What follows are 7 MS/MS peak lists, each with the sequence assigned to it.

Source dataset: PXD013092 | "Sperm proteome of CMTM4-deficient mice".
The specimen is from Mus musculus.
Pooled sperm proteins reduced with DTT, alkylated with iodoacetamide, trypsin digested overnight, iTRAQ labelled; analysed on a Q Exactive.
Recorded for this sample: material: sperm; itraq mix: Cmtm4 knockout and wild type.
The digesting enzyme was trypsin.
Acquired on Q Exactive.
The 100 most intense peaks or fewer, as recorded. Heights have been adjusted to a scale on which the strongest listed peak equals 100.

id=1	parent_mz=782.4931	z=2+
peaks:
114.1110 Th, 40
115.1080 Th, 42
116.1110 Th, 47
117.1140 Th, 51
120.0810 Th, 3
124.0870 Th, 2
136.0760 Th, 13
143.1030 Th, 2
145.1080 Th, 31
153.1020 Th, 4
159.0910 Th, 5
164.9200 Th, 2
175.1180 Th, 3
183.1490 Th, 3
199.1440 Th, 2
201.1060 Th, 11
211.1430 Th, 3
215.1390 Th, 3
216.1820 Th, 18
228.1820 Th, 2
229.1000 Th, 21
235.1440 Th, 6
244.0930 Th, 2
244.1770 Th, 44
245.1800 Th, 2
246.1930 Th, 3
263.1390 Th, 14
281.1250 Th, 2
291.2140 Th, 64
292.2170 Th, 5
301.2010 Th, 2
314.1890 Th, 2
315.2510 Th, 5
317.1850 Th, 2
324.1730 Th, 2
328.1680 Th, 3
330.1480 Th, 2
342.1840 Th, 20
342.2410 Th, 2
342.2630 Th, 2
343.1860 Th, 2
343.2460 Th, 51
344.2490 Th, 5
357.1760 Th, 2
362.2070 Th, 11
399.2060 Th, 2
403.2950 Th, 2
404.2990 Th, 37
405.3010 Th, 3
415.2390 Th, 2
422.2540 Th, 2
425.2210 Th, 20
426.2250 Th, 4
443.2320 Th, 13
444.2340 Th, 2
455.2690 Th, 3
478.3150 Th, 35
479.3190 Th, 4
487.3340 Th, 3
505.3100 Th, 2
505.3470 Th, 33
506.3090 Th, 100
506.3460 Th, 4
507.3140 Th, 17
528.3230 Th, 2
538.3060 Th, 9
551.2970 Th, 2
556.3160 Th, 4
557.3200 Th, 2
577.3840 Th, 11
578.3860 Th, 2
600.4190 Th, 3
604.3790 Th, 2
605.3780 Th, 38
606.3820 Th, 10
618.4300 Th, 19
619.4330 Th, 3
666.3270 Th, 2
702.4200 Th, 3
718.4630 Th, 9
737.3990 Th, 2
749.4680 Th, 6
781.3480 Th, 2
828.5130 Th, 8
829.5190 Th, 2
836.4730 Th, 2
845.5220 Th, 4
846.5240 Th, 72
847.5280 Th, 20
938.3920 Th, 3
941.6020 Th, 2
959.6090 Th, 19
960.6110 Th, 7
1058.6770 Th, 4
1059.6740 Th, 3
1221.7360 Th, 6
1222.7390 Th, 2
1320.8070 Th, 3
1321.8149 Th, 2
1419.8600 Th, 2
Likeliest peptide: [+144.1021]-VVYVLPMLTIK[+144.1021]
How sure: 99%
Formula: C70[13C]6H130N14[15N]2O16S
Error: +0.2 ppm
Share of listed intensity explained: 90%
Observed mass: 1562.972 Da
Marked peaks:
506.3090 → b3
846.5240 → y6
291.2140 → y1
117.1140 → reporter
343.2460 → b2
116.1110 → reporter
244.1770 → b1
115.1080 → reporter
114.1110 → reporter
605.3780 → b4
404.2990 → y2
478.3150 → a3
505.3470 → y3
145.1080 → whole tag
229.1000 → int(PM)
847.5280 → y6 isotope
342.1840 → int(LPM)
959.6090 → y7
618.4300 → y4
216.1820 → a1
507.3140 → b3 isotope
263.1390 → int(VY)
136.0760 → Imm-Y
443.2320 → int(PMLT)
362.2070 → int(VYV)
577.3840 → a4
201.1060 → int(PM-CO)
606.3820 → b4 isotope
718.4630 → b5
828.5130 → y6-H2O
960.6110 → y7 isotope
749.4680 → y5
235.1440 → int(VY-CO)
1221.7360 → y9
292.2170 → y1 isotope
344.2490 → b2 isotope
315.2510 → a2
556.3160 → int(PMLTI)
506.3460 → y3 isotope
479.3190 → a3 isotope
1058.6770 → y8
211.1430 → int(LP)
1320.8070 → y10
405.3010 → y2 isotope
487.3340 → y3-H2O
619.4330 → y4 isotope
455.2690 → int(LPML)
183.1490 → int(LP-CO)
215.1390 → int(LT)
600.4190 → y4-H2O
1059.6740 → y8 isotope
578.3860 → a4 isotope
1222.7390 → y9 isotope
941.6020 → y7-H2O
343.1860 → int(LPM) isotope
1321.8149 → y10 isotope
245.1800 → b1 isotope
557.3200 → int(PMLTI) isotope
829.5190 → y6-H2O isotope
444.2340 → int(PMLT) isotope

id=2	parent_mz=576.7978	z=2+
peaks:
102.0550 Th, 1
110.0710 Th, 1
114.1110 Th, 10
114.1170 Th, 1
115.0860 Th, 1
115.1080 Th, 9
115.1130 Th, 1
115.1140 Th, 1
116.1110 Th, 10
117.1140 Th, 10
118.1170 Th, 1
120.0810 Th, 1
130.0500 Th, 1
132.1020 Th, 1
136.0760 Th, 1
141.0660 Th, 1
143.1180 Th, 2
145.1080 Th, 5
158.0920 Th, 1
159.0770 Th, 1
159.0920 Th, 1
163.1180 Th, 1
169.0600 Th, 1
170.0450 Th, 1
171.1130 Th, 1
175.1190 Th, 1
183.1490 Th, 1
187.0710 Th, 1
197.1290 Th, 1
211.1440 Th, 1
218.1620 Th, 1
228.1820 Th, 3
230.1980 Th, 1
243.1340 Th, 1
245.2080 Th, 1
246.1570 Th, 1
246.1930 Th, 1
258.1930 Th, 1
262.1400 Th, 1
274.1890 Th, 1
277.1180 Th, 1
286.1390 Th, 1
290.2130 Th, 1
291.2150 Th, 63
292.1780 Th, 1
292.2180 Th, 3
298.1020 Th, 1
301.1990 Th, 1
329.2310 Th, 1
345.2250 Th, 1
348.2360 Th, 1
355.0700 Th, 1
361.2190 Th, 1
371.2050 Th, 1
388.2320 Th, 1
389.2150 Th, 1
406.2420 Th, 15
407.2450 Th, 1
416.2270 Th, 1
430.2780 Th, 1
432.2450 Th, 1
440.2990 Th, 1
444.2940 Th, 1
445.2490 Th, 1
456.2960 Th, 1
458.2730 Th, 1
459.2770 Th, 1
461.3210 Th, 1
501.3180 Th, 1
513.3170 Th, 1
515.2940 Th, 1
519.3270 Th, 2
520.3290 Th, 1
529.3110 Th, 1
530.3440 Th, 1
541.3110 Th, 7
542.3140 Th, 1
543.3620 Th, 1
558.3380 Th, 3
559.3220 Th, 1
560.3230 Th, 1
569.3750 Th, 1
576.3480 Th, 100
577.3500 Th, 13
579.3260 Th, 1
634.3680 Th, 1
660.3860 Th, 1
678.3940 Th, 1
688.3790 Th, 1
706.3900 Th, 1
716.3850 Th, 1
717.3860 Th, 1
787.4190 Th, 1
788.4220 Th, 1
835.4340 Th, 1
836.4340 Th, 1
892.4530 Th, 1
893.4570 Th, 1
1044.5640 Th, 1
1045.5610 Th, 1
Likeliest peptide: [+144.1021]-LAETFEGEL
How sure: 90%
Formula: C49[13C]3H81N10[15N]O18
Error: -1.9 ppm
Share of listed intensity explained: 22%
Observed mass: 1151.581 Da
Marked peaks:
117.1140 → reporter
116.1110 → reporter
114.1110 → reporter
115.1080 → reporter
541.3110 → b4-H2O
145.1080 → whole tag
559.3220 → b4
458.2730 → b3
120.0810 → Imm-F
542.3140 → b4-H2O isotope
102.0550 → Imm-E
132.1020 → y1
243.1340 → y2-H2O
258.1930 → b1
230.1980 → a1
706.3900 → b5
688.3790 → b5-H2O
835.4340 → b6
892.4530 → b7
115.1130 → reporter
115.1140 → reporter
329.2310 → b2
678.3940 → a5
114.1170 → reporter
560.3230 → b4 isotope
430.2780 → a3
118.1170 → reporter isotope
893.4570 → b7 isotope
459.2770 → b3 isotope
836.4340 → b6 isotope

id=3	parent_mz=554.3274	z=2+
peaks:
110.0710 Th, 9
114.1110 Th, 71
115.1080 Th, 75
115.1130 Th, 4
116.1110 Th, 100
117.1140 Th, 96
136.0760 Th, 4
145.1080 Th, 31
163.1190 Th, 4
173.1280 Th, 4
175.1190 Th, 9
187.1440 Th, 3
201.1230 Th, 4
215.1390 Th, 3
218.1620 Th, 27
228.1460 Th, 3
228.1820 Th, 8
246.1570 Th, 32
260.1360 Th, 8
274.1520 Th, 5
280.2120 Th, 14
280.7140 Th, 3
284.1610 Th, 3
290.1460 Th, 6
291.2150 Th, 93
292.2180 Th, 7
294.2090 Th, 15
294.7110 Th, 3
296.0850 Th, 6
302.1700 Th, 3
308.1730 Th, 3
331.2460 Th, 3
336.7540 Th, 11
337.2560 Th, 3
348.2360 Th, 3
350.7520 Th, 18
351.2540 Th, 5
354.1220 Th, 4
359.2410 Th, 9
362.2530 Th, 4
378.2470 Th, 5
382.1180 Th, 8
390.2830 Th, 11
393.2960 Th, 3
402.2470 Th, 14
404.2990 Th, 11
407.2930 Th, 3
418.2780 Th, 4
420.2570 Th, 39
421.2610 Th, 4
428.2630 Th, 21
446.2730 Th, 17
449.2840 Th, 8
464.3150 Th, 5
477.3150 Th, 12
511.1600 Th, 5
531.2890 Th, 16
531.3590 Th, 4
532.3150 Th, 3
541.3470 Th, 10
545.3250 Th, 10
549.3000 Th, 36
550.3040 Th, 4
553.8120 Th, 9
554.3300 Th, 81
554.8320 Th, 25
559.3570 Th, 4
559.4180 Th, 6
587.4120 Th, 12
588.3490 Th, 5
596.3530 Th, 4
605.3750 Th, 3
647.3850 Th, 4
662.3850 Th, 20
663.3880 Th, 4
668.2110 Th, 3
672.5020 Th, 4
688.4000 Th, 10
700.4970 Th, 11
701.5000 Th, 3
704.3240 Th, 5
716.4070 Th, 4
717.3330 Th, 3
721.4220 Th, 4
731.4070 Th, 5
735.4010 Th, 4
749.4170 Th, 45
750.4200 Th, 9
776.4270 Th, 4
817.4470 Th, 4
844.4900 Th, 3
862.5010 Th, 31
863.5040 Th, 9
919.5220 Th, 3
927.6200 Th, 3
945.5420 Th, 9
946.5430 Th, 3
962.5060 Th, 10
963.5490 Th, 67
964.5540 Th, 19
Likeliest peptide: [+144.1021]-TLSIEEK[+144.1021]
How sure: 98%
Formula: C43[13C]6H86N10[15N]2O16
Error: -2.2 ppm
Share of listed intensity explained: 69%
Observed mass: 1106.640 Da
Marked peaks:
116.1110 → reporter
117.1140 → reporter
291.2150 → y1
554.3300 → p++
115.1080 → reporter
114.1110 → reporter
749.4170 → y5
420.2570 → y2
549.3000 → y3
246.1570 → b1
145.1080 → whole tag
862.5010 → y6
218.1620 → a1
554.8320 → p++ isotope
428.2630 → b3-H2O
662.3850 → y4
446.2730 → b3
531.2890 → y3-H2O
402.2470 → y2-H2O
541.3470 → b4-H2O
545.3250 → p-H2O++
688.4000 → b5
359.2410 → b2
750.4200 → y5 isotope
863.5040 → y6 isotope
292.2180 → y1 isotope
731.4070 → y5-H2O
550.3040 → y3 isotope
418.2780 → a3
421.2610 → y2 isotope
115.1130 → reporter
173.1280 → int(LS-CO)
663.3880 → y4 isotope
817.4470 → b6
201.1230 → int(LS)
531.3590 → a4
559.3570 → b4
844.4900 → y6-H2O
331.2460 → a2

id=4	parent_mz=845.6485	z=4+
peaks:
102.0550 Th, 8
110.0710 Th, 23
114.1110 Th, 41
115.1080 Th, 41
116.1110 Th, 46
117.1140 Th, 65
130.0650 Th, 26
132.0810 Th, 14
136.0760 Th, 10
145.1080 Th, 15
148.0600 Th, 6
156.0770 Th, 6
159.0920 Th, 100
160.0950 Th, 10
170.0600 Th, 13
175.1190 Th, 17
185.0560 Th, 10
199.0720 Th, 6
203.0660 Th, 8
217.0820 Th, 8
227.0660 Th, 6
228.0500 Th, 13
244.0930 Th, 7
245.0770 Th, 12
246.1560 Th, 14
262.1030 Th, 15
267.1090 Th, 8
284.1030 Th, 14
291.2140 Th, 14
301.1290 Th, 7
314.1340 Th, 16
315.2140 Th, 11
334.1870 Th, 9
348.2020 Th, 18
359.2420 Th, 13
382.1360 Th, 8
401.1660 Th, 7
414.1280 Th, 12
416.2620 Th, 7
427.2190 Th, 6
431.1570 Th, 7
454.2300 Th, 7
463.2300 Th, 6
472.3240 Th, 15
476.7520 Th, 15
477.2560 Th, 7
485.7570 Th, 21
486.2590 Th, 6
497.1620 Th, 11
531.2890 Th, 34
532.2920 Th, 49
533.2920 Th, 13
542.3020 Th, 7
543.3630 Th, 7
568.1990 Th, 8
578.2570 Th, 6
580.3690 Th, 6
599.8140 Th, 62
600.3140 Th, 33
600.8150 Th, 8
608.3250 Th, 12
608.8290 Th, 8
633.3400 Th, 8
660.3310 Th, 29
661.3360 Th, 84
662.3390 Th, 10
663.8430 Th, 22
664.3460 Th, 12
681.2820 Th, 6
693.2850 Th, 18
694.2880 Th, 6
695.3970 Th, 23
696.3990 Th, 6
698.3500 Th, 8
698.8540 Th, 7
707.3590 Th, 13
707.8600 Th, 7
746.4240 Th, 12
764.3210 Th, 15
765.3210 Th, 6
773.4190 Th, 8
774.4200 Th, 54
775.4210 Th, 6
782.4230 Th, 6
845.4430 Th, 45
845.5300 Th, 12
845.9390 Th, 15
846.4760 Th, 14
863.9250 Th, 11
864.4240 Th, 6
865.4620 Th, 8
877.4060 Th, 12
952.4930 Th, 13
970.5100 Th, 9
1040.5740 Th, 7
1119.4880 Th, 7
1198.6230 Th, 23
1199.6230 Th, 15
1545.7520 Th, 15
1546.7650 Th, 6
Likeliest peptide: [+144.1021]-YK[+144.1021]DSTSLDQSPTDIPVHEDDALSEWNE
How sure: 90%
Formula: C140[13C]6H219N35[15N]2O55
Error: +0.9 ppm
Share of listed intensity explained: 54%
Observed mass: 3378.565 Da
Marked peaks:
159.0920 → Imm-W
117.1140 → reporter
599.8140 → b8++
116.1110 → reporter
114.1110 → reporter
115.1080 → reporter
600.3140 → b8++ isotope
1198.6230 → b8
110.0710 → Imm-H
695.3970 → b3
663.8430 → b9++
485.7570 → b6++
348.2020 → b3++
693.2850 → int(PVHEDD)
314.1340 → int(PTD)
262.1030 → y2
1199.6230 → b8 isotope
476.7520 → b6-H2O++
145.1080 → whole tag
952.4930 → b6-H2O
707.3590 → b10++
245.0770 → y2-NH3
664.3460 → b9++ isotope
863.9250 → b13++
497.1620 → int(HEDD)
160.0950 → Imm-W isotope
136.0760 → Imm-Y
334.1870 → int(PVH)
970.5100 → b6
382.1360 → int(HED)
865.4620 → b5-H2O
102.0550 → Imm-E
600.8150 → b8++ 2nd isotope
698.3500 → b10-H2O++
542.3020 → b7++
244.0930 → y2-H2O
431.1570 → y3-NH3
707.8600 → b10++ isotope
401.1660 → int(SPTD)
698.8540 → b10-H2O++ isotope
477.2560 → b6-H2O++ isotope
148.0600 → y1
782.4230 → b4
463.2300 → int(PVHE)
486.2590 → b6++ isotope
696.3990 → b3 isotope
694.2880 → int(PVHEDD) isotope
578.2570 → int(PVHED)
427.2190 → int(PTDI)
580.3690 → b2
864.4240 → b13++ isotope

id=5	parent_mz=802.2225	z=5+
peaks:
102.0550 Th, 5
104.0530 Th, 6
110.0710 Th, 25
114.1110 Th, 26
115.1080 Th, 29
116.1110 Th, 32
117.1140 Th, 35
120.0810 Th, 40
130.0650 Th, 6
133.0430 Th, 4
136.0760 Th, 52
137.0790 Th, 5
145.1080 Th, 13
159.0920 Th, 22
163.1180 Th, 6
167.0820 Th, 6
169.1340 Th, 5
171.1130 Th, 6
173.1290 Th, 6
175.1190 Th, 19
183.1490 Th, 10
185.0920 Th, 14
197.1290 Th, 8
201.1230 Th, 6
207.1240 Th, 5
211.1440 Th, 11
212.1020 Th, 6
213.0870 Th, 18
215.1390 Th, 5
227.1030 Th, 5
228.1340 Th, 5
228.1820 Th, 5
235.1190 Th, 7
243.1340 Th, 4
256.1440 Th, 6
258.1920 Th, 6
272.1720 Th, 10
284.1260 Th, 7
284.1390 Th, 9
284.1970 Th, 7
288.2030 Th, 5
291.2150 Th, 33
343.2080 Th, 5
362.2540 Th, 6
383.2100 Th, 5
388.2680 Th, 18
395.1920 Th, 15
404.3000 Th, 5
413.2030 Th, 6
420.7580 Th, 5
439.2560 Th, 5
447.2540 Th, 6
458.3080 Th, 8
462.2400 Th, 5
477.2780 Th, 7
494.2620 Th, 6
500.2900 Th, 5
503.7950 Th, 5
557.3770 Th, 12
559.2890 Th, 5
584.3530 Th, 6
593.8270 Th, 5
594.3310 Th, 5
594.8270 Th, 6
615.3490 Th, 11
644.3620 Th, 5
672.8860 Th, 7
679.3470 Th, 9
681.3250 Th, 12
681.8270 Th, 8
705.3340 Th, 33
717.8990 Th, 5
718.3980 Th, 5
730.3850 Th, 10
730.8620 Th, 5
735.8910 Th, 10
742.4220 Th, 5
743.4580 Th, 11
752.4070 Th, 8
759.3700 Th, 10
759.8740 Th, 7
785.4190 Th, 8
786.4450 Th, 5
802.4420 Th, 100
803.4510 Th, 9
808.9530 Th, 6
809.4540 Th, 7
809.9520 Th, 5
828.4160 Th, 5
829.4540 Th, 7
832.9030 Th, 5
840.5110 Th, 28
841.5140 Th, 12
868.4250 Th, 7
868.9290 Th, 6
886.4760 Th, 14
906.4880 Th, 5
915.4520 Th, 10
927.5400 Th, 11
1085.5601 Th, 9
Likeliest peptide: [+144.1021]-ILEDHHIDEDVGFALPHPLVELPDAYSPWVLVAR
How sure: 90%
Formula: C184[13C]3H280N45[15N]O52
Error: +0.3 ppm
Share of listed intensity explained: 45%
Observed mass: 4006.076 Da
Marked peaks:
136.0760 → Imm-Y
120.0810 → Imm-F
117.1140 → reporter
116.1110 → reporter
115.1080 → reporter
840.5110 → y7
114.1110 → reporter
110.0710 → Imm-H
159.0920 → Imm-W
175.1190 → y1
145.1080 → whole tag
557.3770 → y5
681.3250 → b10++
841.5140 → y7 isotope
615.3490 → b4
743.4580 → y6
927.5400 → y8
759.3700 → b12++
752.4070 → b5
681.8270 → b10++ isotope
458.3080 → y4
284.1260 → int(PDA)
868.4250 → b14++
759.8740 → b12++ isotope
284.1970 → int(LVA)
258.1920 → b1
868.9290 → b14++ isotope
559.2890 → b8++
102.0550 → Imm-E
420.7580 → y7++
730.8620 → b11++
832.9030 → b13++
439.2560 → int(PLVE)
383.2100 → int(PWV)
137.0790 → Imm-Y isotope

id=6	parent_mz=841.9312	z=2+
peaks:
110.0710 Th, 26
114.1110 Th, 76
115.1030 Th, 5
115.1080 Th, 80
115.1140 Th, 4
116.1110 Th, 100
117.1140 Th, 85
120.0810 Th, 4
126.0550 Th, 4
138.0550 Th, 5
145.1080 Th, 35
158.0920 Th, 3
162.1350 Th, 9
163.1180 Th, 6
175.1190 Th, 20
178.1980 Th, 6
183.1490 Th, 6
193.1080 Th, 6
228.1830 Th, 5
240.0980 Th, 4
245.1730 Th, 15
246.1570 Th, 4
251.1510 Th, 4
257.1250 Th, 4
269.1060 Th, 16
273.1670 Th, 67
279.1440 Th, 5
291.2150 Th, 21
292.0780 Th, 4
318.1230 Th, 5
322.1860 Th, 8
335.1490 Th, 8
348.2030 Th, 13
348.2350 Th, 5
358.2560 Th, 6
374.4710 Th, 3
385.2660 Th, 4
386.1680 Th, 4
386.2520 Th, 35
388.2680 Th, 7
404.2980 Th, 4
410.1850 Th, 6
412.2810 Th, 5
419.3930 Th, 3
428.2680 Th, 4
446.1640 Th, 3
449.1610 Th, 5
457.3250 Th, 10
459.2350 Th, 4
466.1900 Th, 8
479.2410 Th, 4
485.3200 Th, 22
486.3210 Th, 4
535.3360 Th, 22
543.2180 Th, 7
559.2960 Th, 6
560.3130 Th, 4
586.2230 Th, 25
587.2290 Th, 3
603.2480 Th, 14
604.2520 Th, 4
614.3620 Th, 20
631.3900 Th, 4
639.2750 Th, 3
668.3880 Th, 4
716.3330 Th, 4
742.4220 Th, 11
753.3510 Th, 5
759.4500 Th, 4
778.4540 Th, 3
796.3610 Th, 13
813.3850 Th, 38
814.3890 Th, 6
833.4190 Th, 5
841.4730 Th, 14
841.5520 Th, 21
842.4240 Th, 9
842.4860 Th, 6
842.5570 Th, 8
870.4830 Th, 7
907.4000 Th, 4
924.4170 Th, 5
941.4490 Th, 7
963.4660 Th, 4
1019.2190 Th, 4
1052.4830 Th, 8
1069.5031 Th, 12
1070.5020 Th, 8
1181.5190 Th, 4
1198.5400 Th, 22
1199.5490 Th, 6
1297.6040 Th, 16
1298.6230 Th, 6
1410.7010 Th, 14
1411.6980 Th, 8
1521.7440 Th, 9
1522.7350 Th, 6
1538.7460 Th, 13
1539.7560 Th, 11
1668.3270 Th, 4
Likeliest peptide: [+144.1021]-QLVEQQPIHMC[+57.0215]R
How sure: 99%
Formula: C68[13C]3H119N22[15N]O20S2
Error: -2.1 ppm
Share of listed intensity explained: 75%
Observed mass: 1681.848 Da
Marked peaks:
116.1110 → reporter
117.1140 → reporter
115.1080 → reporter
114.1110 → reporter
273.1670 → b1
813.3850 → y6
145.1080 → whole tag
386.2520 → b2
110.0710 → Imm-H
586.2230 → y4-NH3
1198.5400 → y9
485.3200 → b3
175.1190 → y1
614.3620 → b4
1297.6040 → y10
269.1060 → int(HM)
245.1730 → a1
603.2480 → y4
1410.7010 → y11
348.2030 → int(PIH)
796.3610 → y6-NH3
1069.5031 → y8
742.4220 → b5
457.3250 → a3
466.1900 → y3
335.1490 → y2
1052.4830 → y8-NH3
1411.6980 → y11 isotope
1070.5020 → y8 isotope
941.4490 → y7
870.4830 → b6
814.3890 → y6 isotope
1199.5490 → y9 isotope
358.2560 → a2
842.4860 → a6
449.1610 → y3-NH3
115.1030 → reporter
318.1230 → y2-NH3
924.4170 → y7-NH3
833.4190 → p-NH3++
479.2410 → int(PIHM)
292.0780 → int(MC[+57.0215])
1181.5190 → y9-NH3
257.1250 → int(QQ)
386.1680 → int(EQQ)
716.3330 → y5
486.3210 → b3 isotope
604.2520 → y4 isotope
115.1140 → reporter
251.1510 → int(IH)
639.2750 → int(PIHMC[+57.0215])
158.0920 → y1-NH3
587.2290 → y4-NH3 isotope

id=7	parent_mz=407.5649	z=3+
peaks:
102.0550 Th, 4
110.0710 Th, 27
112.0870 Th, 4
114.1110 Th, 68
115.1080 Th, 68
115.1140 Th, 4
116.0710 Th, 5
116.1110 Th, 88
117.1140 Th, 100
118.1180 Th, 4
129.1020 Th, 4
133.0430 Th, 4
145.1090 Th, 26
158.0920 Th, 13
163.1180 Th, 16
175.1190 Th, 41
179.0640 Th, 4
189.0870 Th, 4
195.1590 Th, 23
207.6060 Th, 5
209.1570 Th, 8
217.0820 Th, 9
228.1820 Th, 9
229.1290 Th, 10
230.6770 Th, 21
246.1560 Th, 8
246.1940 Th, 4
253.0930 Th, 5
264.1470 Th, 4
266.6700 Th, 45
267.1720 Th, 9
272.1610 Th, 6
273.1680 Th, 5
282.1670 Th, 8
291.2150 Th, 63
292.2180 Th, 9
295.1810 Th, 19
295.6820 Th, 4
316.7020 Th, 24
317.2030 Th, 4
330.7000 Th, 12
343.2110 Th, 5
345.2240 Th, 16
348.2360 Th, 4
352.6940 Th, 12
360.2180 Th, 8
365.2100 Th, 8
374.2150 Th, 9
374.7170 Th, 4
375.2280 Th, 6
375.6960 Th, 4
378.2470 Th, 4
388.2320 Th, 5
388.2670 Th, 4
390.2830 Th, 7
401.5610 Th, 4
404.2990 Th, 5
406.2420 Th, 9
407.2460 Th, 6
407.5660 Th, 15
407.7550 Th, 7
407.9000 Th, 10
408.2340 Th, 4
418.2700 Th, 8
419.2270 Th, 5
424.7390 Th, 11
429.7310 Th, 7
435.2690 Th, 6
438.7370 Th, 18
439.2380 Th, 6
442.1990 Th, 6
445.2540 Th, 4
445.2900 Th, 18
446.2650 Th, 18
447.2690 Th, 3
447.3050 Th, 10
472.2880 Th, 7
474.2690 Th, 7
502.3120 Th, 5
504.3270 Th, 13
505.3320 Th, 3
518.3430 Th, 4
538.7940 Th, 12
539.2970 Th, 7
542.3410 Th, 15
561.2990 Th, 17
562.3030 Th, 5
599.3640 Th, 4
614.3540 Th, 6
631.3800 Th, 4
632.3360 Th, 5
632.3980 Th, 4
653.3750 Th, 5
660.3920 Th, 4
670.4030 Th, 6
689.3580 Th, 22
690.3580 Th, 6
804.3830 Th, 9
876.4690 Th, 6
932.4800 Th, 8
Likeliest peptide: [+144.1021]-K[+144.1021]DGASEVAR
How sure: 99%
Formula: C45[13C]6H89N15[15N]2O17
Error: -2.9 ppm
Share of listed intensity explained: 57%
Observed mass: 1219.673 Da
Marked peaks:
117.1140 → reporter
116.1110 → reporter
115.1080 → reporter
114.1110 → reporter
266.6700 → b2++
175.1190 → y1
145.1090 → whole tag
689.3580 → y7
295.1810 → b3++
438.7370 → b6++
561.2990 → y5
345.2240 → y3
407.5660 → p+++
158.0920 → y1-NH3
330.7000 → b4++
407.9000 → p+++ isotope
229.1290 → y2-NH3
374.2150 → b5++
804.3830 → y8
267.1720 → b2++ isotope
246.1560 → y2
209.1570 → b1++
365.2100 → b5-H2O++
474.2690 → y4
429.7310 → b6-H2O++
439.2380 → b6++ isotope
876.4690 → b6
690.3580 → y7 isotope
632.3360 → y6
562.3030 → y5 isotope
295.6820 → b3++ isotope
401.5610 → p-H2O+++
408.2340 → p+++ 2nd isotope
112.0870 → Imm-R-NH3
374.7170 → b5++ isotope
632.3980 → a4
115.1140 → reporter
102.0550 → Imm-E
660.3920 → b4
118.1180 → reporter isotope